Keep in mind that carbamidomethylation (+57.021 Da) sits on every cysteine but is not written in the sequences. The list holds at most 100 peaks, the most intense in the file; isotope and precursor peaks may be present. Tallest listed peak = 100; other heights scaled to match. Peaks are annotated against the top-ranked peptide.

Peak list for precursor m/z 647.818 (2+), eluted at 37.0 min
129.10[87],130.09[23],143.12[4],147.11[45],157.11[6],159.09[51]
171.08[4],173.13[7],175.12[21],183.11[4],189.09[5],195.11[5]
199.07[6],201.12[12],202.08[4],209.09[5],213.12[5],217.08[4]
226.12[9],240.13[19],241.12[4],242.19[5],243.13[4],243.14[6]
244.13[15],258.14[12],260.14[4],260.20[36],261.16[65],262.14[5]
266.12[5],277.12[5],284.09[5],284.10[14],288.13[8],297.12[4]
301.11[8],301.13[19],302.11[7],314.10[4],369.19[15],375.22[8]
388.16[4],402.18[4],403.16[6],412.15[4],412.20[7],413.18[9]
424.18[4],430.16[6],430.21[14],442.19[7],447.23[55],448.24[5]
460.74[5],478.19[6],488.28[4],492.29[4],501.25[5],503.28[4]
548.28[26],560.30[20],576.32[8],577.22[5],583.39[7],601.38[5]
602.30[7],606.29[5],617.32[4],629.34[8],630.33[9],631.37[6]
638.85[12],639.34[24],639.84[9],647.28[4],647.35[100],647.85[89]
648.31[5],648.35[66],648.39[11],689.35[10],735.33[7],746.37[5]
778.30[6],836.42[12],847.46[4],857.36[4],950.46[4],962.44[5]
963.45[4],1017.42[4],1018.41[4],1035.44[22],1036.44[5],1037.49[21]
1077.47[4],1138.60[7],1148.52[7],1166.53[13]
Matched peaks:
ion	m/z
y1	147.11
y2	260.20
y3	375.22
y4	503.28
y5	560.30
y6	689.35
y7	836.42
y8	950.46
y9	1037.49
y10	1166.53
b2	258.14
b5	606.29
b6	735.33
b9	1035.44
b10	1148.52
y1-H2O	129.10
y1-NH3	130.09
y2-H2O	242.19
b2-H2O	240.13
b2-NH3	241.12
b4-NH3	442.19
b7-NH3 2+	388.16
b9-H2O	1017.42
b9-NH3	1018.41
GQD internal	301.11
EGQD internal	430.16
ESNF internal	478.19
b9 M+1	1036.44
Candidate: KESNFEGQDIK, near certain
Explained intensity: 31%
Bonds covered: 10 of 10
Taxon: Homo sapiens

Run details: This one is from Homo sapiens. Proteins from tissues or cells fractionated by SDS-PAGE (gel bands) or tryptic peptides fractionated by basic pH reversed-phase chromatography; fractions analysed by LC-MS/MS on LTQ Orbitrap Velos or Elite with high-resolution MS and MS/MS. Conditions of this sample: clinical group: histologically normal; time: fetal; material: brain; extract: basic reversed-phase peptide fractionation; method: basic reversed-phase fractionation, LTQ Orbitrap Elite; fraction: 15. Fragmented by HCD.